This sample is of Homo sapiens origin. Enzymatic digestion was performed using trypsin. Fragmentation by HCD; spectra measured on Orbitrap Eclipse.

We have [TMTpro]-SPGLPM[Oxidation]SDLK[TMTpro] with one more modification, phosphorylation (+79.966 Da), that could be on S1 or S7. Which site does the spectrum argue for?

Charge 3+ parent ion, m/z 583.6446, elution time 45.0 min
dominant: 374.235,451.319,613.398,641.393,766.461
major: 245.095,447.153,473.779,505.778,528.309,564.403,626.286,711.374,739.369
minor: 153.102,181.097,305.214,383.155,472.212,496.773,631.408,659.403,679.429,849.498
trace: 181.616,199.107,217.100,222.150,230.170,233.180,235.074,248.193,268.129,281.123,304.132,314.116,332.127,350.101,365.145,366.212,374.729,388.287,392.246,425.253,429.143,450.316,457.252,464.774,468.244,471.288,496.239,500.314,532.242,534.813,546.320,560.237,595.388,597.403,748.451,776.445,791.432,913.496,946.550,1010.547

S1 carries the modification: [TMTpro]-S[Phospho]PGLPM[Oxidation]SDLK[TMTpro]. S1 accounts for y6²⁺ at 505.778, b4 at 739.369 and y4 at 766.461, which S7 cannot do.

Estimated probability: 0.99
Peaks accounted for: {"internal-PM[Oxidation]-CO": 217.10, "internal-M[Oxidation]S": 235.07, "internal-PM[Oxidation]": 245.10, "cleaved tag": 305.21, "internal-PM[Oxidation]S-H2O": 314.12, "internal-PM[Oxidation]S": 332.13, "internal-M[Oxidation]SD": 350.10, "y4-H2O²⁺": 374.73, "y5-CH4SO²⁺": 425.25, "internal-PM[Oxidation]SD": 447.15, "y1": 451.32, "y5²⁺": 457.25, "b2-H3PO4": 471.29, "b1": 472.21, "y6-CH4SO²⁺": 473.78, "y6-H2O²⁺": 496.77, "y6²⁺": 505.78, "b3-H3PO4": 528.31, "internal-PM[Oxidation]SDL": 560.24, "y2": 564.40, "b3": 626.29, "b4-H3PO4": 641.39, "y3": 679.43, "a4": 711.37, "b4": 739.37, "y4-H2O": 748.45, "y4": 766.46, "y5-CH4SO": 849.50, "y5": 913.50, "y6-CH4SO": 946.55, "y6": 1010.55}